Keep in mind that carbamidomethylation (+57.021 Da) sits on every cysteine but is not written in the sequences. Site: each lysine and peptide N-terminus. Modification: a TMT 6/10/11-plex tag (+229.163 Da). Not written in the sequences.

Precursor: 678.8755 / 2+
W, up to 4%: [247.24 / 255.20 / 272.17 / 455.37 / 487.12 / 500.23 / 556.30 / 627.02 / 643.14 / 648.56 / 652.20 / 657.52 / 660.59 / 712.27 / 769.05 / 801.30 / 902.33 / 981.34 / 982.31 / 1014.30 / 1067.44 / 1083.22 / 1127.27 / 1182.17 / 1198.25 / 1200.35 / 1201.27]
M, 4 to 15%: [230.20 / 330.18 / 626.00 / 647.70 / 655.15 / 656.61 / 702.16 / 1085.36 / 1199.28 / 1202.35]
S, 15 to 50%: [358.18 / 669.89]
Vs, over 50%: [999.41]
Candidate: QPTVGGTGSAPR [99%]
Modified residues: only the fixed ones | Formula: C54[13C]4H98N17[15N]O19 | Calculated monoisotopic mass: 1355.7360 Da | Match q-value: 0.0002 | Source protein: AT-rich interactive domain-containing protein 2 (Arid2, E9Q7E2) | Residues: 1711-1722 | Organism: Mus musculus | Neutral mass: 1355.736 Da
Identified fragments: 330.18 a1, 358.18 b1, 487.12 y5, 556.30 b3, 655.15 b4, 669.89 precursor-H2O^2, 702.16 y8, 712.27 b5, 769.05 b6, 801.30 y9, 902.33 y10, 999.41 y11, 1014.30 b9, 1067.44 b10-H2O, 1085.36 b10

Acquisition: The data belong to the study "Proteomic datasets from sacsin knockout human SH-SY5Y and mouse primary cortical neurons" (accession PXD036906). organism=Mus musculus. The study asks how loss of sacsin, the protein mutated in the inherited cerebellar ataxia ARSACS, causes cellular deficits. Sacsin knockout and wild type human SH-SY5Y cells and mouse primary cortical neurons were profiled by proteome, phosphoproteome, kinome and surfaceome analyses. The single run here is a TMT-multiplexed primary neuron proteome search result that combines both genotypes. Protease used: trypsin. Ion dissociation was performed by CID. Expect fragment mass errors of up to 0.5 m/z.